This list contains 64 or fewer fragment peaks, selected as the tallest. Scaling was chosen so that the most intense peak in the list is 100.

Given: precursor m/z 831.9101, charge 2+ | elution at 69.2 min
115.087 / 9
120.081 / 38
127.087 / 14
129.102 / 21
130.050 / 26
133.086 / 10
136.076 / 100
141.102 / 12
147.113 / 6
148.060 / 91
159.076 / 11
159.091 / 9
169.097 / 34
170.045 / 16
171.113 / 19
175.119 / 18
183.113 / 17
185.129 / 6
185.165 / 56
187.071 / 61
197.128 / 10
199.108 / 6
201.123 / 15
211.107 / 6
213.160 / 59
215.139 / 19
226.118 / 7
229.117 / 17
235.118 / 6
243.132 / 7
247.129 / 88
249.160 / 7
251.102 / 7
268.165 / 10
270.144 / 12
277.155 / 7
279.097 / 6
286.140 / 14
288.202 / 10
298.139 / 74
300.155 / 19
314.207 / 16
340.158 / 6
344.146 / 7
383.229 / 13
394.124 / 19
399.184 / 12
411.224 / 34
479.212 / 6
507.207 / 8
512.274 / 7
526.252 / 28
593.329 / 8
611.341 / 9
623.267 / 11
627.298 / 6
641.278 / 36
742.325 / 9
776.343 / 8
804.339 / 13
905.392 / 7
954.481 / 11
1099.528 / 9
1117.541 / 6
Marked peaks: 148.060 is y1, 247.129 is y2, 213.160 is b2, 314.207 is b3, 611.341 is b6, 954.481 is b9, 1117.541 is b10, 130.050 is y1-H2O, 229.117 is y2-H2O, 593.329 is b6-H2O, 1099.528 is b10-H2O, 185.165 is a2, 270.144 is internal-TPA, 286.140 is internal-GEV, 298.139 is internal-PAE, 300.155 is internal-LGE, 344.146 is internal-IDD, 383.229 is internal-LTPA, 394.124 is internal-DDY, 411.224 is internal-PAEI, 507.207 is internal-IDDY, 526.252 is internal-PAEID, 641.278 is internal-PAEIDD, 136.076 is immonium Y
Sequence: VLTPAEIDDYLGEVE (firm, 99%)
Modified residues: none
Monoisotopic mass: 1661.8036 Da
Intensity explained: 60%
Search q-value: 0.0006
Observed mass: 1661.806 Da
Residues whose order the peaks leave open: V1-L2, P4-E6, I7-D9, L11-E13

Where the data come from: Digestion enzyme: trypsin. Fragmentation was done with HCD.